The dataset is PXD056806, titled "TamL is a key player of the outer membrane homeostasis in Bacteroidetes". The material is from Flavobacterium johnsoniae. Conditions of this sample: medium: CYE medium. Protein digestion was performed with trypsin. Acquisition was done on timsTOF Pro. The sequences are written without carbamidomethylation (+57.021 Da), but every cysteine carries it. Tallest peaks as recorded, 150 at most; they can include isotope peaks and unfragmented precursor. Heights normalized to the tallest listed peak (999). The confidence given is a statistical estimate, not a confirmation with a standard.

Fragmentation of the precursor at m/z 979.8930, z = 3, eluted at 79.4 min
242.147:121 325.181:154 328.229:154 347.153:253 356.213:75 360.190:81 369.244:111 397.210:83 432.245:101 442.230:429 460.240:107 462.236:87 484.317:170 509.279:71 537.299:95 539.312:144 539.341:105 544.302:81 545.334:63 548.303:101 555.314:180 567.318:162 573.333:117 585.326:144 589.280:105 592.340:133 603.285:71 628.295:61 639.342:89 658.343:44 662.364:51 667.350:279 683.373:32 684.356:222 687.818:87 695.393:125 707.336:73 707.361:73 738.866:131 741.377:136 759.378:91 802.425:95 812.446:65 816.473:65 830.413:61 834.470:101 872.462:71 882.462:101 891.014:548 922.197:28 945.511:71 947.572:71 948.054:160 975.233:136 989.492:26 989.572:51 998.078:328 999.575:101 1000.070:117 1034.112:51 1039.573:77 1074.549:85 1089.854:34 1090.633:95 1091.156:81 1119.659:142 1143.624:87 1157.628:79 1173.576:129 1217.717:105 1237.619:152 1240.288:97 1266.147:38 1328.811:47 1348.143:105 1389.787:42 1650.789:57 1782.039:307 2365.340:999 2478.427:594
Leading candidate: GTSTLIEGLATIPGVAQISTGTSIGKPVIR (0.90)
Molecular formula: C129H225N35O42 | Theoretical neutral mass: 2936.6546 Da | Mass error: +0.9 ppm | Intensity explained: 45% | Bond coverage: 10 of 29 | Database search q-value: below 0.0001 | Taxon: Flavobacterium johnsoniae
Annotated peaks:
484.32,y(4)
1328.81,y(13)
891.01,y(18)^2
947.57,y(19)^2
998.08,y(20)^2
2365.34,y(24)
2478.43,y(25)
347.15,b(4)
460.24,b(5)
573.33,b(6)
759.38,b(8)
872.46,b(9)
1157.63,b(12)
989.57,y(20)-17^2
442.23,b(5)-18
555.31,b(6)-18
684.36,b(7)-18
741.38,b(8)-18
432.25,a(5)
242.15,internal QI